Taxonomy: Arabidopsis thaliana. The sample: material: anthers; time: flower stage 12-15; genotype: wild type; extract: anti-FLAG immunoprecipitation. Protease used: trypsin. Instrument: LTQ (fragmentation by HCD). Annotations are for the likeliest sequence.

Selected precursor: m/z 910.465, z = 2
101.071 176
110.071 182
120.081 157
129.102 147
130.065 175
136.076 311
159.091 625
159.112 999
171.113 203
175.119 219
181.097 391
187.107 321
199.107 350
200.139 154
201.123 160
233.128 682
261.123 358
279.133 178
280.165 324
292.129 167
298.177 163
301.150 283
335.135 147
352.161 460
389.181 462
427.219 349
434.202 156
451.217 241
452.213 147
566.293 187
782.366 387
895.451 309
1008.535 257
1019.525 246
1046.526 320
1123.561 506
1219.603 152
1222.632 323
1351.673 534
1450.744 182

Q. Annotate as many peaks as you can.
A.
175.119	y1 +R
566.293	y4 +DLY
782.366	y6 +TD
895.451	y7 +I
1008.535	y8 +L
1123.561	y9 +D
1222.632	y10 +V
1351.673	y11 +E
1450.744	y12 +V
352.161	b4-H2O
452.213	b5-NH3
280.165	int(PTV-H2O)
298.177	int(PTV)
427.219	int(PTVE)
136.076	imm Y

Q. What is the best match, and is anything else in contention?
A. GNPTVEVDLITDDLYR
P(correct): 0.90

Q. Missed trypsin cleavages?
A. Missed sites: 0.

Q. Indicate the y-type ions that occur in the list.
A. y1, y4, y6, y7, y8, y9, y10, y11 and y12.

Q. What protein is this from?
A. Enolase 1, chloroplastic (ENO1, Q9C9C4), residues 64 to 79 (not unique: other genes encoding it, 2).